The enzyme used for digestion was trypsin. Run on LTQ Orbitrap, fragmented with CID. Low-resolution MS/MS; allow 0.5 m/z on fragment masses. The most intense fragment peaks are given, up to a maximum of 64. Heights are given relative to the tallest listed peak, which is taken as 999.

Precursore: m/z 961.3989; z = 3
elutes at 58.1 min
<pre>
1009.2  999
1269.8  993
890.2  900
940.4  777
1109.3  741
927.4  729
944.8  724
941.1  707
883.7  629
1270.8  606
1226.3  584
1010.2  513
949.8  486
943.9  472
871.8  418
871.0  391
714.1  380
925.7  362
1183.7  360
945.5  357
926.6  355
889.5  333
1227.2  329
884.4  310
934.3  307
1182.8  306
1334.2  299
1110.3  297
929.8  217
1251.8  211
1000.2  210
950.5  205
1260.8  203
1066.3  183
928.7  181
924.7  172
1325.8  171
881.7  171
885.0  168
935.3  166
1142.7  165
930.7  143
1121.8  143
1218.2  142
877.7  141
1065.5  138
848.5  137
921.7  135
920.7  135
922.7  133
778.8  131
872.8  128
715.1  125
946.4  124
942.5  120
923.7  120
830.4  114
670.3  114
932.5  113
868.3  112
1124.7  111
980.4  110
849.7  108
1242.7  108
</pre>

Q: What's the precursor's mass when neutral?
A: In daltons, 2881.175, from (m/z − 1.00728) × 3.

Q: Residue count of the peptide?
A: 25 residues in total.

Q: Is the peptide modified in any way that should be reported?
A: Yes. Modification(s): oxidation on M6 and oxidation on M21.

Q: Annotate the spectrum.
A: 889.5 y7, 670.3 y11^2, 714.1 y12^2 +S, 871.0 y15^2 +GQE, 1009.2 y17^2 +EF, 1065.5 y18^2 +I, 1109.3 y19^2 +S, 1182.8 y20^2 +M[Oxidation], 1226.3 y21^2 +S, 1269.8 y22^2 +S

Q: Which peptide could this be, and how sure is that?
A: SEQSSM[Oxidation]SIEFGQESPEHSFAM[Oxidation]DFSR
Reliability: 0.99

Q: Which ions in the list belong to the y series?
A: y7, y11, y12, y15, y17, y18, y19, y20, y21 and y22.

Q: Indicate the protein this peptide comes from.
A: Microtubule-associated protein 1B (Map1b, B2RQQ5), residues 1636 to 1660.